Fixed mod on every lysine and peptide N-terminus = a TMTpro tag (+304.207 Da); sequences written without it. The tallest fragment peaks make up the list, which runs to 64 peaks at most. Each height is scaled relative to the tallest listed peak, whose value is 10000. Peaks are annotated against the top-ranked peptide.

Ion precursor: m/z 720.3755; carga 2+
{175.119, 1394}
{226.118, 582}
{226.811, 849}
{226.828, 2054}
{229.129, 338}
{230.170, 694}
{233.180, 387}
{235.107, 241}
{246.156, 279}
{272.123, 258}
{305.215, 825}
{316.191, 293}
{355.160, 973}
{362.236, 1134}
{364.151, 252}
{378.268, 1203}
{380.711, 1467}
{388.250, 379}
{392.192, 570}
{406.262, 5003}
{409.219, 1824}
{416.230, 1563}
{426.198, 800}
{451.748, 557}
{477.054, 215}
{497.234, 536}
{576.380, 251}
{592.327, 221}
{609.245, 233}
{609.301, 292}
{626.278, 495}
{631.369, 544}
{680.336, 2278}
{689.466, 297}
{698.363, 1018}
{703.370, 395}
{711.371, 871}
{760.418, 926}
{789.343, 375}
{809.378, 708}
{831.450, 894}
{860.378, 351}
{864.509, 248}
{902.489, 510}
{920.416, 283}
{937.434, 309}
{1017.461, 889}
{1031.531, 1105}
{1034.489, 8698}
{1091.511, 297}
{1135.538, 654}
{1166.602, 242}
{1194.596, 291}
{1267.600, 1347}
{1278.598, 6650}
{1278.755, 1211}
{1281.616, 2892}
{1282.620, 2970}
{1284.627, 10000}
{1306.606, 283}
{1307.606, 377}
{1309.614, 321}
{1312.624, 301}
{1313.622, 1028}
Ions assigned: y1 +R = 175.119; y2 +A = 246.156; y3 +Y = 409.219; y5 +AE = 609.301; y6 +A = 680.336; y7 +E = 809.378; y8 +Q = 937.434; y9 +P = 1034.489; b1 +T = 406.262; b3 +PQ = 631.369; b4 +E = 760.418; b5 +A = 831.450; b6 +A = 902.489; b7 +E = 1031.531; b8 +Y = 1194.596; y2-NH3 = 229.129; y3-NH3 = 392.192; y8-NH3 = 920.416; y9-NH3 = 1017.461; a1 = 378.268; a8 = 1166.602; prec-H2O++ = 711.371; EAA internal = 272.123; PQE internal = 355.160; AEY internal = 364.151; PQEA internal = 426.198; PQEAA internal = 497.234; PQEAAE internal = 626.278; tag ion = 305.215
Potential peptides:
  TPQEAAEYAR: 0.99
PTMs: only the fixed ones; Chemical formula: C56[13C]7H99N15[15N]2O21; Calculated monoisotopic mass: 1438.7377 Da; Precursor error: -0.9 ppm; Explained intensity: 44%; Bonds covered: 9 of 9

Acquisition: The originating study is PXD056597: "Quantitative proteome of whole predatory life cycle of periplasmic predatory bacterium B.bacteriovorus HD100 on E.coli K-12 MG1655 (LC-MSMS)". The biological source of the sample is Bdellovibrio bacteriovorus HD100. Conditions of this sample: strain: HD100 and K-12 MG1655; material: cell pellet; genotype: wild type; medium: Ca/HEPES buffer. Digestion enzyme: trypsin. Run on Orbitrap Fusion Lumos.